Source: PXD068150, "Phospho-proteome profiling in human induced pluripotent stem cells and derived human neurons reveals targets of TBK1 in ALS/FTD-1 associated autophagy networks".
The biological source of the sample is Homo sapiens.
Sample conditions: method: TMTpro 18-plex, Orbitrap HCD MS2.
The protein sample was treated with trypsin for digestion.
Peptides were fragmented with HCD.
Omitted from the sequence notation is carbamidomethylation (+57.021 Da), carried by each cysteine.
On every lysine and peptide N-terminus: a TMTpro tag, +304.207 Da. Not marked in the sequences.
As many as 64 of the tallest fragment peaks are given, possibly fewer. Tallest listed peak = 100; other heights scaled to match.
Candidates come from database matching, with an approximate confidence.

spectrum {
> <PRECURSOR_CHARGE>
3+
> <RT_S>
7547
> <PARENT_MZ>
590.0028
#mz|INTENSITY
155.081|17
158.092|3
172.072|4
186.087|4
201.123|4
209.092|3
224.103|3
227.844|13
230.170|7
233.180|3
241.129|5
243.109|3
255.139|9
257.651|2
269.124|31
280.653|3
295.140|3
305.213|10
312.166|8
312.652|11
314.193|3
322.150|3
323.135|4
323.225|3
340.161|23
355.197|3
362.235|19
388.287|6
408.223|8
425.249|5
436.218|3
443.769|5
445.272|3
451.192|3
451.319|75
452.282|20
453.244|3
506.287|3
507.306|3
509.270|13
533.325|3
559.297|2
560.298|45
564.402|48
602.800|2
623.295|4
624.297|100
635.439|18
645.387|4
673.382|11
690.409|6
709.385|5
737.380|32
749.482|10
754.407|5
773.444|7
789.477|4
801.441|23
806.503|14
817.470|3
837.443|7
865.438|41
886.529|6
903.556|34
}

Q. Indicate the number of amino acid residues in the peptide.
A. Length: 11 residues.

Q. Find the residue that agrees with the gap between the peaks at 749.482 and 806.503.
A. A difference of 57.021 is observed; it matches glycine (G), residue mass 57.021.

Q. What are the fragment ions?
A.
451.319,y1 +K
564.402,y2 +L
635.439,y3 +A
749.482,y4 +N
806.503,y5 +G
903.556,y6 +P
452.282,y6^2+
362.235,b1 +G
509.270,b2 +M[+15.9949]
624.297,b3 +D
737.380,b4 +L
865.438,b5 +Q
789.477,y5-NH3
886.529,y6-NH3
443.769,y6-NH3^2+
445.272,b2-CH4SO
560.298,b3-CH4SO
673.382,b4-CH4SO
801.441,b5-CH4SO
709.385,a4
837.443,a5
155.081,int PG
158.092,int NA-CO
172.072,int GN
186.087,int NA
243.109,int GNA
269.124,int PGN
340.161,int PGNA
453.244,int PGNAL
305.213,intact tag

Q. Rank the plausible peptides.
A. GM[+15.9949]DLQPGNALK
Certainty: very strong

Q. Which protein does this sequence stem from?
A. Leucine-rich repeat-containing protein 47 (LRRC47, Q8N1G4), residues 343 to 353.

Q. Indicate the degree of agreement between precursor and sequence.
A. The calculated m/z is 590.0021, so the error is +1.1 ppm.